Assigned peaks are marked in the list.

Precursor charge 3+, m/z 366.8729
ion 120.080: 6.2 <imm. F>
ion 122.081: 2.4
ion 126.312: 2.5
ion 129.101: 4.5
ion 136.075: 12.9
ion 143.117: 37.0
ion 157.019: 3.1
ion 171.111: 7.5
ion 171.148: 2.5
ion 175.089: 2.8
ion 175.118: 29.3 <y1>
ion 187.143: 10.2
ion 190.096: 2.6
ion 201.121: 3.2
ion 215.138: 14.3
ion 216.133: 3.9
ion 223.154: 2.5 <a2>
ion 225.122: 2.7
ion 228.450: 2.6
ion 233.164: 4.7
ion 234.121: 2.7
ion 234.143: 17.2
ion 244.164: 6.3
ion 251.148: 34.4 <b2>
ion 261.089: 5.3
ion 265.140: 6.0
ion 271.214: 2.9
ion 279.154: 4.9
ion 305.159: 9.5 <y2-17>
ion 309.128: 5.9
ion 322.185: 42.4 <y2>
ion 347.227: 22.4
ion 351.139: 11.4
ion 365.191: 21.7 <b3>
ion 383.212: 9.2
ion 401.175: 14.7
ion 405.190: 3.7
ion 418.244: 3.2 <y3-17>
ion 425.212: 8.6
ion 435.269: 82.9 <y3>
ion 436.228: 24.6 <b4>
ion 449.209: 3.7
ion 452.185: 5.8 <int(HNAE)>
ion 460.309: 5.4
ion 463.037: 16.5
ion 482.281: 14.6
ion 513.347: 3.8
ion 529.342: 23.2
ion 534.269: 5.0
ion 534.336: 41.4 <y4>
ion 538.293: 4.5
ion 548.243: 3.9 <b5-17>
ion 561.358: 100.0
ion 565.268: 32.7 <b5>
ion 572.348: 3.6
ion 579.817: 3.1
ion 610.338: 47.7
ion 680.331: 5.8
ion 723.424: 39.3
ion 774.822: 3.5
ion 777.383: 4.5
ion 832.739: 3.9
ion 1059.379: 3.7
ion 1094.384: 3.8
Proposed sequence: IHNAEVLFR (confident)
PTMs: none; Precursor error: -1.2 ppm; Share of listed intensity explained: 39%; Cleavages seen: 7 of 8; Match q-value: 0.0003; Measured neutral mass: 1097.597 Da; Order not fixed by the main ion series: I1-H2

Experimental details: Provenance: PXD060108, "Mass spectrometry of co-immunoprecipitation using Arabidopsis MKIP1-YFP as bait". Origin (species): Arabidopsis thaliana. For digestion, trypsin was used. Note that the instrument was Q Exactive. Peaks come from MaxQuant's processed lists, in which most multiply charged fragments are given as 1+.